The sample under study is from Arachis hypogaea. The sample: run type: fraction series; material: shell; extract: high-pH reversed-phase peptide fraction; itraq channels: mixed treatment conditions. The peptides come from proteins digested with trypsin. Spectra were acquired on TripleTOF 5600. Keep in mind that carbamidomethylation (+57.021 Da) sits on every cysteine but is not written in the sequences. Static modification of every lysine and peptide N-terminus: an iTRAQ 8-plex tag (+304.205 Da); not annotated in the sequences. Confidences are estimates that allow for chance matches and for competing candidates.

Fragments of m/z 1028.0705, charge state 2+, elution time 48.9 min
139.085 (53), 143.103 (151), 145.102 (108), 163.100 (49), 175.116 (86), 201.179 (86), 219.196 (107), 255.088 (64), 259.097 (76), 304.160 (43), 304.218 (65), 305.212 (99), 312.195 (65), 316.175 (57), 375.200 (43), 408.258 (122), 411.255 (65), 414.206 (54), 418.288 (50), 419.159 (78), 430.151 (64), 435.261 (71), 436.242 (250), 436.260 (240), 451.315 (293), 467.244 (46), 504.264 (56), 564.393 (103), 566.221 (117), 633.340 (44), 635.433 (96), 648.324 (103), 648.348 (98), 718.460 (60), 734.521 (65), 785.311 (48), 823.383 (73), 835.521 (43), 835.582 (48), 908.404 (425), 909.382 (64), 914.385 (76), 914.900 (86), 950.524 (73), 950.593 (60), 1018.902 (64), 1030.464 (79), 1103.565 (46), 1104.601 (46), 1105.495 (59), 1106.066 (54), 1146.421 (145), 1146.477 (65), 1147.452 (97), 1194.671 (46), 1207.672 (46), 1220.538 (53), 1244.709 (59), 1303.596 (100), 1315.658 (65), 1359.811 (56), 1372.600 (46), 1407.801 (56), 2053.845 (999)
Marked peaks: 451.315 -> y1 +K | 564.393 -> y2 +L | 635.433 -> y3 +A | 734.521 -> y4 +V | 950.593 -> y6 +DT | 1244.709 -> y8 +FF | 1407.801 -> y9 +Y | 436.260 -> b1 +M | 648.324 -> b3 +PD | 1220.538 -> b7 | 1303.596 -> b8-H2O | 408.258 -> a1 | 785.311 -> int(PDYFFD) | 305.212 -> intact tag
ID: MPDYFFDTVALK, 99%
Calculated mass: 2054.1008 Da; Bonds covered: 9 of 11; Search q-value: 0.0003; Species: Arachis hypogaea; Measured neutral mass: 2054.126 Da; Residues whose order the peaks leave open: P2-D3